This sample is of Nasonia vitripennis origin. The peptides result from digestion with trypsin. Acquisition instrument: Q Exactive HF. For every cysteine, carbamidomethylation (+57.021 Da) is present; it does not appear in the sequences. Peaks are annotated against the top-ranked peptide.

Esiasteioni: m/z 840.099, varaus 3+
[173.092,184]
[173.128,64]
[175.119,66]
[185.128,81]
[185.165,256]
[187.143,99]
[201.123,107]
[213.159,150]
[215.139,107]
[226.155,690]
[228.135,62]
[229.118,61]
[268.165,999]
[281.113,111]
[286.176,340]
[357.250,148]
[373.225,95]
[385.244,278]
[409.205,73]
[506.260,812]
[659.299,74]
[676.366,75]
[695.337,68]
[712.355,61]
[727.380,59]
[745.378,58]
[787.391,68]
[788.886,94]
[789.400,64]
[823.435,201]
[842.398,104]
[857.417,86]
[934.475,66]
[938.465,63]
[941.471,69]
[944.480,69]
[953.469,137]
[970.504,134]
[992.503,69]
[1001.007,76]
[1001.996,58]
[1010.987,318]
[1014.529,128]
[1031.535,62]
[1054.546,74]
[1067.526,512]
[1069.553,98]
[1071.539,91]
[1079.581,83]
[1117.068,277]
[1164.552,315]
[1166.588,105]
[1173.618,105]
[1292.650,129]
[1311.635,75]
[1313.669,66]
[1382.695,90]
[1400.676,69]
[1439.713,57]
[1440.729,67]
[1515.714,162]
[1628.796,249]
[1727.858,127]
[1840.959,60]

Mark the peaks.
b2 = 173.09, int. SL-CO = 173.13, int. LV-CO = 185.17, int. TL-CO = 187.14, int. SL = 201.12, int. LV = 213.16, int. TL = 215.14, int. KP = 226.16, int. ID = 229.12, b3-H2O = 268.17, y2 = 281.11, b3 = 286.18, a4 = 357.25, int. FKP = 373.23, b4 = 385.24, y3 = 409.21, y4 = 506.26, int. PEDFGL = 659.30, y6 = 676.37, y13^2+ = 788.89, y7 = 823.44, y8 = 938.47, b17-H2O^2+ = 941.47, y16^2+ = 953.47, y17^2+ = 1010.99, y18^2+ = 1067.53, b10 = 1079.58, y19^2+ = 1117.07, y10 = 1164.55, y20^2+ = 1173.62, y11 = 1292.65, y12 = 1439.71

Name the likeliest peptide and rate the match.
ATLVIDSLEHFKPEDFGLPKFD
Confidence: 0.99
Close rivals: n/a

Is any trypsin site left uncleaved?
Count: 1. Location: after K20.

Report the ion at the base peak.
m/z 268.165 is due to b3-H2O, that is, the first 3 residues (ATL), charge 1+ after loss of water.